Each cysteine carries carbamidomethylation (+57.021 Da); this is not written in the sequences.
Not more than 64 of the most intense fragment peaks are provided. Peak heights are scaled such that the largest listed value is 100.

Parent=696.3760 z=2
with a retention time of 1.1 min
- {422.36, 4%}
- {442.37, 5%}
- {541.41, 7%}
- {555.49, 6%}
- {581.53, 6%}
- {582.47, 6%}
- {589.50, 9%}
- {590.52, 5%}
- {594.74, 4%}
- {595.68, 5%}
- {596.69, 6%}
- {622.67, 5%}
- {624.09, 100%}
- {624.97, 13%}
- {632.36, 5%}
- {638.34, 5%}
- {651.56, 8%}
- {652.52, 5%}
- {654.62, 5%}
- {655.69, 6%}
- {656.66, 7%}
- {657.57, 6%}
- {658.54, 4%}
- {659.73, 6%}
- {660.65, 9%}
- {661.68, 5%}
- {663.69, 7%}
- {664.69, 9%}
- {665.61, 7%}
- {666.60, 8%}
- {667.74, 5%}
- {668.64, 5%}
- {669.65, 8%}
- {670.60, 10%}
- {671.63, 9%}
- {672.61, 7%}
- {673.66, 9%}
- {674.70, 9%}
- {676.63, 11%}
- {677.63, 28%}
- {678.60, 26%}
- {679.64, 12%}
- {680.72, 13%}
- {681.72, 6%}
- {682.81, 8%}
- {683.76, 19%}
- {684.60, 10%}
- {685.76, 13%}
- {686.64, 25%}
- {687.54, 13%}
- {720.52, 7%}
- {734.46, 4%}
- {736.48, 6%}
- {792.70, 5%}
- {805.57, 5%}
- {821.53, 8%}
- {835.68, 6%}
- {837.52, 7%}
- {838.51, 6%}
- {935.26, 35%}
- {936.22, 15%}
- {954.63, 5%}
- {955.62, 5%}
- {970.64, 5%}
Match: VITQLTGGLAGM[Dioxidation]AK
Assignment confidence: uncertain
Measured neutral mass: 1390.737 Da
Peak labels: {"736.48": "y8", "837.52": "y9", "442.37": "b4", "555.49": "b5", "954.63": "b10"}

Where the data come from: Protein cleavage by trypsin. Which instrument? LTQ Orbitrap Velos. MS2 resolution: low (0.5 m/z tolerance).